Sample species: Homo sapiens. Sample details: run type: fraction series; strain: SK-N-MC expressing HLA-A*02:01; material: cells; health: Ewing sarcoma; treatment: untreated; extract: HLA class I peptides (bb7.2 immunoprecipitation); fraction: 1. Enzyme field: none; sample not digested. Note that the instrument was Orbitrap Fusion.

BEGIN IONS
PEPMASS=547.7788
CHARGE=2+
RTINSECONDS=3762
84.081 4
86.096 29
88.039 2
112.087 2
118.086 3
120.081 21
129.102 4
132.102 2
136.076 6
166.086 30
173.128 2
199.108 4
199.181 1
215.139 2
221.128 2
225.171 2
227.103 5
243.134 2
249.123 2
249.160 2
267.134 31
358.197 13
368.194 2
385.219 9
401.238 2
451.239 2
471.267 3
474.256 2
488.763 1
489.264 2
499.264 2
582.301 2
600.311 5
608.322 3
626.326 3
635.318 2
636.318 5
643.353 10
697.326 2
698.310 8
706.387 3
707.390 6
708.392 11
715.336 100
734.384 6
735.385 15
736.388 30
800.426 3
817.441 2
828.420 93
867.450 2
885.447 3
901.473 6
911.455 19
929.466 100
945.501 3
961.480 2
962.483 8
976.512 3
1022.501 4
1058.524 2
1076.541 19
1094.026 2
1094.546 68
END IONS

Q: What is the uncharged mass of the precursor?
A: First m/z − 1.00728, then × 2: 1093.543 Da.

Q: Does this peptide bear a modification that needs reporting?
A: None to report.

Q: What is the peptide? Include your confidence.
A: RLDGGTDITF - secure, 99%

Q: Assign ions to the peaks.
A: 86.096 imm. L/I, 88.039 imm. D, 112.087 imm. R-NH3, 120.081 imm. F, 166.086 y1, 215.139 internal-IT, 249.123 y2-H2O, 267.134 y2, 368.194 b3-NH3, 385.219 b3, 471.267 a5, 499.264 b5, 582.301 b6-H2O, 600.311 b6, 697.326 b7-H2O, 698.310 b7-NH3, 715.336 b7, 800.426 a8, 828.420 b8, 901.473 a9, 911.455 b9-H2O, 929.466 b9, 1094.546 precursor

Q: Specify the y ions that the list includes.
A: y1 and y2.

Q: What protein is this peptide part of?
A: Probable RNA-binding protein 23 (RBM23, Q86U06), residues 342 to 351.